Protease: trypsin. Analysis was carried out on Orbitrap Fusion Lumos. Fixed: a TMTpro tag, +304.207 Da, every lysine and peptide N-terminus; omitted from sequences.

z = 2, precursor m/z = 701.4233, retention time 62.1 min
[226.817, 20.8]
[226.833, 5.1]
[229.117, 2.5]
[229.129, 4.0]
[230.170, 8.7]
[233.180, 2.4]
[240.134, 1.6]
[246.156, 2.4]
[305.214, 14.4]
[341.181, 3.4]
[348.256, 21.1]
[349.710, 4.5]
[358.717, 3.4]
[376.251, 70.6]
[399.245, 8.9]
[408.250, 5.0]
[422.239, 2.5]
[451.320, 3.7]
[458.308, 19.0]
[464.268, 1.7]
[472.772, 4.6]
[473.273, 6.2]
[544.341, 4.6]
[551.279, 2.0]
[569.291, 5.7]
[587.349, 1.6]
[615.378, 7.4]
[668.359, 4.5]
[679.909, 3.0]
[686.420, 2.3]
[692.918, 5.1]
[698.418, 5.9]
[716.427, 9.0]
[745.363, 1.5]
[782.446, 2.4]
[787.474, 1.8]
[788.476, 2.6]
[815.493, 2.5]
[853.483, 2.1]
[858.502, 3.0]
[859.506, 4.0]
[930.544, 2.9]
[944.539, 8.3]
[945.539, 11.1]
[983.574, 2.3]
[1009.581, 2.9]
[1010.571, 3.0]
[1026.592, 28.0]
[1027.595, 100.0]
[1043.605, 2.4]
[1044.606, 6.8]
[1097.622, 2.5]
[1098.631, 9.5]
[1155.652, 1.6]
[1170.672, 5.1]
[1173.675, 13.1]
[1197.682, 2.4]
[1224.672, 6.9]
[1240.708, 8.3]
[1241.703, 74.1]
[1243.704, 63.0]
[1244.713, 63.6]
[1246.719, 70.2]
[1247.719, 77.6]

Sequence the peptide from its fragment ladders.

The precursor at m/z 701.4233, charge 2+, has a neutral mass of 1400.832 Da.

y fragments, read from the C-terminus, starting with one water and one proton (19.018):
y2 246.156: +227.138 = a gap consistent with A + R, or L/I + N, or Q + V
y4 458.308: +212.152 = a gap consistent with L/I + V
y5 587.349: +129.041 = E
y6 686.420: +99.071 = V
y7 787.474: +101.054 = T
y8 858.502: +71.028 = A
y10 1026.592: +168.090 = a gap consistent with A + P
Beyond the last y ion, up to the whole peptide (MH+): 375.25 = A with the terminal +304.21

b ladder (N-terminus first), start = proton (1.007):
b1 376.251: +375.244 = A with the terminal +304.21
b3 544.341: +168.090 = a gap consistent with A + P
b4 615.378: +71.037 = A
b5 716.427: +101.049 = T
b6 815.493: +99.066 = V
b7 944.539: +129.046 = E
b8 1043.605: +99.066 = V
Step from the final b ion to the whole peptide (MH+ - H2O): 340.22 = residues not identified by this step

From b 1043.605, y 246.156 and the neutral mass: 113.09 = L/I

These steps get as far as A<gap 168.090>ATVEVL<gap 227.138>, leaving the gaps open. L is written for L/I.

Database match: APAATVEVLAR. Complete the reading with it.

- PA: calculated 168.090, observed 168.090
- AR: calculated 227.138, observed 227.138
Peptide mass: 1400.831 Da (calculated).

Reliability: confident, 99%
Ions assigned:
ion	m/z
y2-NH3	229.13
PAA internal	240.13
y2	246.16
tag ion	305.21
PAAT internal	341.18
a1	348.26
b1	376.25
y4	458.31
b3	544.34
PAATVE internal	569.29
y5	587.35
b4	615.38
y6	686.42
b5-H2O	698.42
b5	716.43
y7	787.47
b6	815.49
y8	858.50
b7	944.54
y10	1026.59
b8	1043.61